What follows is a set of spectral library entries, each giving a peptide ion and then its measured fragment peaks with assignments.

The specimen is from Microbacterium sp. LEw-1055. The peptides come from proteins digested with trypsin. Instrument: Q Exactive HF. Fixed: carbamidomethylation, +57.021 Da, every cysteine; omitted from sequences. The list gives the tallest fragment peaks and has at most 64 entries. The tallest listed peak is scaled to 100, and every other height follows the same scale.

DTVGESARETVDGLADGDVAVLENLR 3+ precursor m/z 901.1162
187.071 [6] [int. GE]
189.087 [12] [a2]
199.072 [21] [b2-H2O]
217.082 [24] [b2]
286.140 [26] [int. VGE]
288.084 [9] [int. DGD]
288.204 [10] [y2]
298.140 [33] [b3-H2O]
357.178 [11] [int. LEN]
359.119 [26] [int. ADGD]
385.215 [7] [y3-NH3]
402.246 [31] [y3]
531.289 [35] [y4]
644.371 [57] [y5]
743.443 [54] [y6]
814.476 [100] [y7]
913.542 [27] [y8]
945.416 [22] [b9]
1002.452 [11]
1028.575 [10] [y9]
1085.600 [36] [y10]
1086.586 [21]
1145.550 [11] [b11]
1200.627 [42] [y11]
1201.604 [23]
1260.560 [10] [b12]
1271.648 [20] [y12]
1317.580 [34] [b13]
1430.674 [9] [b14]
1431.655 [7]
Confidence in the match: near certain

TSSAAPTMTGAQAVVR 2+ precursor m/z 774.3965
116.071 [3]
131.081 [4] [int. SA-CO]
143.081 [4] [int. AA]
159.076 [6] [int. SA]
161.092 [4] [a2]
171.076 [13] [b2-H2O]
171.113 [13] [int. AV]
173.092 [5]
175.119 [15] [y1]
181.097 [9] [int. PT-H2O]
183.877 [3]
189.088 [9] [b2]
199.107 [14] [int. PT]
226.117 [3]
228.097 [10] [int. SSA-H2O]
230.113 [4] [int. SAA]
240.096 [16]
246.109 [4] [int. SSA]
258.109 [25] [b3-H2O]
274.187 [3] [y2]
276.117 [5] [b3]
301.151 [4]
302.132 [4]
311.134 [6]
329.145 [18] [b4-H2O]
355.158 [4]
382.171 [6]
400.183 [11] [b5-H2O]
418.192 [4] [b5]
643.395 [3] [y6]
700.412 [13] [y7]
801.456 [21] [y8]
932.494 [12] [y9]
1033.545 [3] [y10]
1130.600 [100] [y11]
1201.623 [5] [y12]
1202.650 [3]
Confidence in the match: near certain